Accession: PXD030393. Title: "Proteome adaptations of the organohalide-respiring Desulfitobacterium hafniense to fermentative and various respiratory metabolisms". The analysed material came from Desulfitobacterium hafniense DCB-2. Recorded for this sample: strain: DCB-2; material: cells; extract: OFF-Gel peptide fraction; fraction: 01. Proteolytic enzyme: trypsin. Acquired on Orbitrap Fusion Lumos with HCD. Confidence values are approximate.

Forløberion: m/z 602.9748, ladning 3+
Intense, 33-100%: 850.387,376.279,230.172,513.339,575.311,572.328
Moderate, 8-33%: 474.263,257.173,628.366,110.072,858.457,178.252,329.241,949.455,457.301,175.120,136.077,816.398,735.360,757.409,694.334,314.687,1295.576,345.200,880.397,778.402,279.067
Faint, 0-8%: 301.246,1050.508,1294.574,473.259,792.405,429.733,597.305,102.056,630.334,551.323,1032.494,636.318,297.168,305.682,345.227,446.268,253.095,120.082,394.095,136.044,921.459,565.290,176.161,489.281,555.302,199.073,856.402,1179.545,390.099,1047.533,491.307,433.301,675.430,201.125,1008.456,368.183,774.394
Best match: [TMT6plex]-VQDM[Dioxidation]DVTEDHK[TMT6plex] (probable, 90%)
Elemental formula: C69[13C]8H125N17[15N]2O28S
Calculated monoisotopic mass: 1805.8871 Da
Mass error: +8.5 ppm
Matched intensity: 66%
Protein: Acyl-CoA dehydrogenase domain protein (Dhaf_4530, B8FWN3)
Assignments:
imm. E	102.06
imm. H	110.07
internal-VT	201.13
intact tag	230.17
internal-DH	253.10
y(2)(2+)	257.17
internal-DM[Dioxidation]	279.07
a(1)	301.25
y(3)-18(2+)	305.68
y(3)(2+)	314.69
b(1)	329.24
y(1)	376.28
internal-DM[Dioxidation]D	394.10
y(5)(2+)	429.73
b(2)	457.30
y(2)	513.34
b(3)-17	555.30
b(3)	572.33
y(3)	628.37
b(4)	735.36
y(4)	757.41
b(5)	850.39
y(5)	858.46
a(6)	921.46
b(6)	949.46
b(7)-18	1032.49
b(7)	1050.51
b(8)	1179.55
b(9)	1294.57
b(9) isotope	1295.58